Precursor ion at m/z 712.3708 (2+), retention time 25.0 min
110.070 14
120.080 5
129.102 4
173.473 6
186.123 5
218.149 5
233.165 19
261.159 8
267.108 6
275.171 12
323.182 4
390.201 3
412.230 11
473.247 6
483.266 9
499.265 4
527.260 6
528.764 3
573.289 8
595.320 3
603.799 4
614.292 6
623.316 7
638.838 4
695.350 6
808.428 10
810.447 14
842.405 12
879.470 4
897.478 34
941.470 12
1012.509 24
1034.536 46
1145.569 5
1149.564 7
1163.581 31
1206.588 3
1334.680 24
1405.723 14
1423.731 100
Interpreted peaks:
y2 +KA: 218.149
y3 +G: 275.171
y4 +H: 412.230
y5 +A: 483.266
y8 +VEV: 810.447
y9 +S: 897.478
y10 +H: 1034.536
y11 +E: 1163.581
y12^2 +I: 638.838
b2 +FI: 261.159
b3 +E: 390.201
b4 +H: 527.260
b5 +S: 614.292
b7 +VE: 842.405
b8 +V: 941.470
b9 +A: 1012.509
b10 +H: 1149.564
b11 +G: 1206.588
b11^2: 603.799
b12 +K: 1334.680
y9-H2O: 879.470
y11-H2O: 1145.569
y11-H2O^2: 573.289
b6-H2O: 695.350
a2: 233.165
a4: 499.265
precursor: 1423.731
internal GK: 186.123
internal EH: 267.108
internal HGK: 323.182
imm. H: 110.070
imm. F: 120.080
Sequence: FIEHSVEVAHGKA
How sure: 0.99
Formula: C64H98N18O19
Explained intensity: 90%
Cleavages seen: 11 of 12
Protein match: Lysosomal-associated transmembrane protein 5 (LAPTM5, Q13571)
Position in protein: 36-48
Taxon: Homo sapiens
Precursor neutral mass: 1422.727 Da
Order taken from the database: V6-E7

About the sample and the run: Sample from Homo sapiens. Peptides presented by HLA-DQ8 were immunopurified from one EBV-transformed B lymphoblastoid cell line to identify linear, spliced and modified peptides. The design is a single sample split into HPLC fractions, with no comparison between conditions. Sample conditions: material: B lymphoblastoid cells (EBV-transformed), HLA-DQ8 immunopurified peptides; extract: anti-HLA-DQ immunoaffinity, acid elution. The spectra come from peptides that were not subjected to protease digestion. Data acquired on Orbitrap Fusion.